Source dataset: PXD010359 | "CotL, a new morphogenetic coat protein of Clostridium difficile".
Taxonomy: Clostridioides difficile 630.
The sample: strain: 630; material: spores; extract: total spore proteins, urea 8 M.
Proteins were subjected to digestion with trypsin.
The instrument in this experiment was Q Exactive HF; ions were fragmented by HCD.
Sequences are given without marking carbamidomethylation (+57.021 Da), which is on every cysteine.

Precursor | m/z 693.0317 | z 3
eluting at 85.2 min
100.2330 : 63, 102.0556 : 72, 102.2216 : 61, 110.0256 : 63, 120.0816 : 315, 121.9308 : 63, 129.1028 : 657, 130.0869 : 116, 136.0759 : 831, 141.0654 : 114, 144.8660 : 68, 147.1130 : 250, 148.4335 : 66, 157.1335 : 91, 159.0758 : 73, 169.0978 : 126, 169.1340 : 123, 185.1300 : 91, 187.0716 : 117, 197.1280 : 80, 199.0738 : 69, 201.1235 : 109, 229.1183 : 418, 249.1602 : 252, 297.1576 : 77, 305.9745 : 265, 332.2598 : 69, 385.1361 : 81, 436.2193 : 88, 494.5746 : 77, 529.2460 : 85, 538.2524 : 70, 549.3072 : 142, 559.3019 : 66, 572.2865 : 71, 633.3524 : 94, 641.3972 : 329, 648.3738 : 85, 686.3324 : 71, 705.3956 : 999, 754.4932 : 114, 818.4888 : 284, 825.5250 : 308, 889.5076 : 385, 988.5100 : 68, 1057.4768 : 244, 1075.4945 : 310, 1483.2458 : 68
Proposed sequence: ADSEETKLNSIALGVLM[+15.9949]AAK (confidence 90%)
Theoretical neutral mass: 2076.0773 Da | Share of listed intensity explained: 55% | Organism: Clostridioides difficile | Stretches of unproven order: A1-D2, S3-S10, M17-A19
Explained peaks:
100.2330 : 63 unknown, 102.0556 : 72 imm(E), 102.2216 : 61 unknown, 110.0256 : 63 unknown, 120.0816 : 315 unknown, 121.9308 : 63 unknown, 129.1028 : 657 y1-H2O, 130.0869 : 116 y1-NH3, 136.0759 : 831 unknown, 141.0654 : 114 unknown, 144.8660 : 68 unknown, 147.1130 : 250 y1, 148.4335 : 66 unknown, 157.1335 : 91 unknown, 159.0758 : 73 a2, 169.0978 : 126 unknown, 169.1340 : 123 unknown, 185.1300 : 91 unknown, 187.0716 : 117 b2, 197.1280 : 80 unknown, 199.0738 : 69 unknown, 201.1235 : 109 y2-NH3, 229.1183 : 418 unknown, 249.1602 : 252 unknown, 297.1576 : 77 unknown, 305.9745 : 265 unknown, 332.2598 : 69 unknown, 385.1361 : 81 b4-H2O, 436.2193 : 88 y4, 494.5746 : 77 unknown, 529.2460 : 85 b10-H2O²⁺, 538.2524 : 70 b10²⁺, 549.3072 : 142 y5, 559.3019 : 66 unknown, 572.2865 : 71 unknown, 633.3524 : 94 unknown, 641.3972 : 329 y7-CH4SO, 648.3738 : 85 y6, 686.3324 : 71 unknown, 705.3956 : 999 y7, 754.4932 : 114 unknown, 818.4888 : 284 y8, 825.5250 : 308 y9-CH4SO, 889.5076 : 385 y9, 988.5100 : 68 unknown, 1057.4768 : 244 b10-H2O, 1075.4945 : 310 b10, 1483.2458 : 68 unknown